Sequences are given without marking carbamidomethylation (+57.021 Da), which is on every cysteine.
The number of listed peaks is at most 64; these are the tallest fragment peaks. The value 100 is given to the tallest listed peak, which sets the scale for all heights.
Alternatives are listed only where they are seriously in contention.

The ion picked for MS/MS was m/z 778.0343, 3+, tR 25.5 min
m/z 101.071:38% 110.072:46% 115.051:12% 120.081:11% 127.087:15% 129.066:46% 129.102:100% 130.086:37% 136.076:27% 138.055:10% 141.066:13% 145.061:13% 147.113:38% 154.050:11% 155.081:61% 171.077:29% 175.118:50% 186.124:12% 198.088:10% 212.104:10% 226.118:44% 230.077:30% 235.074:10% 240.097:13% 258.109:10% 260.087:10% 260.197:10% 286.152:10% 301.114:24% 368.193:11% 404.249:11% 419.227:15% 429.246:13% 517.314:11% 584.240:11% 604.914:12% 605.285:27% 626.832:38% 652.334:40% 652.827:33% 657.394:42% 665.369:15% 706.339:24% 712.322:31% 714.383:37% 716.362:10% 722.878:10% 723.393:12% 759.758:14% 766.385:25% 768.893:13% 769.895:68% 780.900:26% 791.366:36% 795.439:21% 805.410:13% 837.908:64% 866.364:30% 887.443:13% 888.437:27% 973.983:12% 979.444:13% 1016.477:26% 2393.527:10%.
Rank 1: AGGDSGNVDDDCERVKGPVGSLK
Certainty: probable
Close rivals: none close
Modified residues: only the fixed ones; Mass error: +2.1 ppm; Bond coverage: 10 of 22; From protein: Ubiquitin carboxyl-terminal hydrolase 47 (USP47, Q96K76); Protein positions: 845-867; Species: Homo sapiens; Order not shown by the fragments: A1-G2, G3-D4, S5-N7, C12-K16, G17-V19, G20-S21
Identified fragments:
a2: 101.07
b2: 129.07
y1-18: 129.10
y1-17: 130.09
y1: 147.11
int(GGD): 230.08
int(GDS): 260.09
y2: 260.20
b4: 301.11
y4: 404.25
y7: 657.39
y12^2: 665.37
y13^2: 722.88
y15^2: 837.91
y16^2: 887.44

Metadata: The biological source of the sample is Homo sapiens. Protease used: trypsin. Which fragmentation method? HCD.